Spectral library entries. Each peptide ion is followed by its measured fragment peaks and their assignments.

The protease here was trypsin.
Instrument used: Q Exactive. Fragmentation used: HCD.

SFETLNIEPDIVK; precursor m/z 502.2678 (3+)
102.055 48 imm E
107.049 25
120.081 59 imm F
129.103 12 y1-H2O
130.065 19
133.043 28
135.080 40
136.076 20
147.113 17 y1
158.093 11
163.113 10
166.086 32
183.113 10
186.087 9
207.113 66 a2
210.025 20
213.087 49 PD internal
215.136 9
228.135 14 LN internal
235.108 37 b2
243.134 11 IE internal
246.182 24 y2
286.176 16 y5++
299.170 16
326.122 12
326.171 50 PDI internal
358.208 24
359.264 21 y3
364.148 15 b3
397.246 13
409.207 14
418.172 12
425.239 13 PDIV internal
447.187 18 b4-H2O
465.198 16 b4
560.272 12 b5-H2O
571.346 100 y5
675.306 9
682.375 27 y6-H2O
700.377 14
How sure: 0.99